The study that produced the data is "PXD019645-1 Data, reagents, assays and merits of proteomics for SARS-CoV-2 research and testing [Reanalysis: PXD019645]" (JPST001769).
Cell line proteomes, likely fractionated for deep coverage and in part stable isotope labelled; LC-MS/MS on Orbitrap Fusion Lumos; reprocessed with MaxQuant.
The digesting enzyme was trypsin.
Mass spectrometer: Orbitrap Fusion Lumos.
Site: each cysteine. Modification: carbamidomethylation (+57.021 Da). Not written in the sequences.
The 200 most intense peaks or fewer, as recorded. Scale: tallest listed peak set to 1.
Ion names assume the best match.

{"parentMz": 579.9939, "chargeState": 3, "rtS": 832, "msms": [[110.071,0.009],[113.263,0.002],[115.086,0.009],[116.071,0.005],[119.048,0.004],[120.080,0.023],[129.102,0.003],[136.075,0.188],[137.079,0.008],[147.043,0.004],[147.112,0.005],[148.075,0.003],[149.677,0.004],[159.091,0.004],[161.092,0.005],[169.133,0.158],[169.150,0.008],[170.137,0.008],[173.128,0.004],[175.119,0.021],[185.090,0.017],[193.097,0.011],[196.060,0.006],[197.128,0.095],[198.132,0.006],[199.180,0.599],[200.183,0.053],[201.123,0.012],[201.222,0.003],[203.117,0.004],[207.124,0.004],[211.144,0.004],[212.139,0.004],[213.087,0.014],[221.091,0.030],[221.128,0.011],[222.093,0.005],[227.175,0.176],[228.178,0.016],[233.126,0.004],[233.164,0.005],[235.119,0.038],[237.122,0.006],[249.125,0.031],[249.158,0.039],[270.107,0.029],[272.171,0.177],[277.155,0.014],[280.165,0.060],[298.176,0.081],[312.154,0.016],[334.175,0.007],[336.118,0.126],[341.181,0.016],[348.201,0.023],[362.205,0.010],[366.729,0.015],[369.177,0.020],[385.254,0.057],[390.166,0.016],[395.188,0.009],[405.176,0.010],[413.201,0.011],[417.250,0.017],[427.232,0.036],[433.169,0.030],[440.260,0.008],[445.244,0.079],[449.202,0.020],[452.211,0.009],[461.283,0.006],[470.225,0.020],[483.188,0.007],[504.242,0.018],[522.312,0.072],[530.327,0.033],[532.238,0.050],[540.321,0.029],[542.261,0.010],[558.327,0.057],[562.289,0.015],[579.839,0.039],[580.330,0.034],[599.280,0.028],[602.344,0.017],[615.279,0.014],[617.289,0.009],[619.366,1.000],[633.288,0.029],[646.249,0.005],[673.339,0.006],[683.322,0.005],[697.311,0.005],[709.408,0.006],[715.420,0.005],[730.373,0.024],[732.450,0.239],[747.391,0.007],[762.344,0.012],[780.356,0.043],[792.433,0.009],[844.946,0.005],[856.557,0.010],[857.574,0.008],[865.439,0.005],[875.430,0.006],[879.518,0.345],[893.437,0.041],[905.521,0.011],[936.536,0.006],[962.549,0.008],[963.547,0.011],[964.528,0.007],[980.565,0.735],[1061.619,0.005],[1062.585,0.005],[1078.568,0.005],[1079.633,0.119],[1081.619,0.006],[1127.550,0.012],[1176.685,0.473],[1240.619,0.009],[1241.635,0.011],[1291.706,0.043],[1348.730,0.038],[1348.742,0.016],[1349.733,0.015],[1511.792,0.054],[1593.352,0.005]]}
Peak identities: 175.12 is y(1), 272.17 is y(2), 385.25 is y(3), 522.31 is y(4), 619.37 is y(5), 732.45 is y(6), 366.73 is y(6)^2, 879.52 is y(7), 440.26 is y(7)^2, 980.57 is y(8), 1079.63 is y(9), 540.32 is y(9)^2, 1176.69 is y(10), 1291.71 is y(11), 1348.74 is y(12), 1511.79 is y(13), 227.18 is b(2), 562.29 is b(5), 602.34 is y(5)-17, 715.42 is y(6)-17, 962.55 is y(8)-18, 963.55 is y(8)-17, 1061.62 is y(9)-18, 747.39 is y(13)-18^2, 199.18 is a(2), 169.13 is PV-28 internal, 173.13 is VT-28 internal, 185.09 is DP-28 internal, 193.10 is YG-28 internal, 197.13 is PV internal, 201.12 is VT internal, 207.12 is PH-28 internal, 211.14 is LP internal, 213.09 is DP internal, 221.09 is YG internal, 221.13 is TF-28 internal, 235.12 is PH internal, 249.13 is TF internal, 249.16 is IY-28 internal, 270.11 is GDP internal, 277.16 is IY internal, 280.17 is PVT-18 internal, 298.18 is PVT internal, 312.15 is DPV internal, 334.18 is IYG internal, 336.12 is YGD internal, 348.20 is LPH internal, 362.21 is TFL internal, 369.18 is GDPV internal, 413.20 is DPVT internal, 433.17 is YGDP internal, 445.24 is PVTF internal, 449.20 is IYGD internal, 461.28 is LPHL internal, 558.33 is PVTFL internal, 110.07 is imm(H), 120.08 is imm(F), 136.08 is imm(Y), 137.08 is imm(Y)+i, 170.14 is PV-28 internal+i, 198.13 is PV internal+i, 200.18 is a(2)+i, 222.09 is YG internal+i, 228.18 is b(2)+i, 1349.73 is y(12)+i
Leading candidate: IIYGDPVTFLPHLPR [99%]
Modified residues: none
Monoisotopic mass: 1736.9614 Da
Intensity explained: 88%
Order not shown by the fragments: none